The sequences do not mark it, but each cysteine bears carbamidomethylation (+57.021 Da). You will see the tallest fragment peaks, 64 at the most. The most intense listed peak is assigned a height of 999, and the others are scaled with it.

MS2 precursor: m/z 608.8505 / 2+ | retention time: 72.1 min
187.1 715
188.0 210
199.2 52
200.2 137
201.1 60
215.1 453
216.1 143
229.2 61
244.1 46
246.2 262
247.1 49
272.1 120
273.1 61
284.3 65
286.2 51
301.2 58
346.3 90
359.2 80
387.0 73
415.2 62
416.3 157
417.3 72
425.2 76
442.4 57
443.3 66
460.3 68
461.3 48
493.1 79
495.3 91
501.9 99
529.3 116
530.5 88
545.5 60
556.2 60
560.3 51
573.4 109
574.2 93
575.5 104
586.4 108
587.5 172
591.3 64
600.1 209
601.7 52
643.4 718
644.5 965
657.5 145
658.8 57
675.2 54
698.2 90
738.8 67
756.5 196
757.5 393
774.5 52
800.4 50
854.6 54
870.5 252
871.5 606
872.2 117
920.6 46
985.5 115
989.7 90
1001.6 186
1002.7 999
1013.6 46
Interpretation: TLMNLGGLAVAR via the M+1 peak, probability 90% / FVIGIGGRAGNR, probability 5%
Elemental formula: C52H94N16O15S; Matched intensity: 44%; Backbone bonds with an ion: 9 of 11; Neutral mass: 1215.686 Da (M+1 peak)
Interpreted peaks (top candidate):
187.1 → a2+
215.1 → b2+
229.2 → y2-NH3+
246.2 → y2+
346.3 → b3+
416.3 → y4+
442.4 → b4-H2O+
443.3 → b4-NH3+
460.3 → b4+
529.3 → y5+
545.5 → a5+
556.2 → b5-NH3+
573.4 → b5+
586.4 → y6+
643.4 → y7+
756.5 → y8+
800.4 → b8+
854.6 → b9-NH3+
870.5 → y9+
871.5 → b9+
1001.6 → y10+
1013.6 → a11+

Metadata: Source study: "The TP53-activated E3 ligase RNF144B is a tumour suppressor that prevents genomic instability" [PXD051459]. This one is from Mus musculus. Sample details: material: oncogene-expressing (E1A, HRas G12V) mouse embryonic fibroblasts; genotype: Rnf144b knockdown (shRNA); medium: DMEM with 10% FBS. The proteins had been digested by trypsin. Data were collected with HCD fragmentation on Orbitrap Eclipse. Fragment masses are of low resolution, good to about 0.5 m/z.